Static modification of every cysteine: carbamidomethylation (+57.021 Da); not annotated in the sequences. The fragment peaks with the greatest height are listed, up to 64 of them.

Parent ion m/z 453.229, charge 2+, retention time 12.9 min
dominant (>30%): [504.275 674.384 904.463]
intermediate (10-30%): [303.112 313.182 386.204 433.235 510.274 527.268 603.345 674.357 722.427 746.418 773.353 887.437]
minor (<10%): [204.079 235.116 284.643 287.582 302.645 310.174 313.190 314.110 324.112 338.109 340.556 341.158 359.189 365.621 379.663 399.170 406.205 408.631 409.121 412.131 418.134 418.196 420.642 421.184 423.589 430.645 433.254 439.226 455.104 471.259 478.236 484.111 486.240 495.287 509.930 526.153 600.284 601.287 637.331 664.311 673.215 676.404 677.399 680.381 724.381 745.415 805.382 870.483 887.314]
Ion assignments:
ion	m/z
y5	433.235
y6 +A	504.275
y7 +V	603.345
y8 +A	674.384
y9 +A	745.415
b3 +CAA	303.112
a2	204.079
Top hit: CAAVASGAAK - 0.99
Modified residues: only the fixed ones | Elemental formula: C36H64N12O13S | Calculated mass: 904.4437 Da | Intensity explained: 32% | Bond coverage: 5 of 9 | Taxon: Caulobacter vibrioides | Precursor neutral mass: 904.443 Da | Peptide ends: one end was not made by the enzyme | Residues the ladder does not order: S6-K10

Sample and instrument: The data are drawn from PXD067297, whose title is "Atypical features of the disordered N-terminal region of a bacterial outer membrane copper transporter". The material is from Caulobacter vibrioides NA1000. Sample conditions: strain: NA1000; medium: PYE. For digestion, trypsin was used. MS instrument: timsTOF Pro.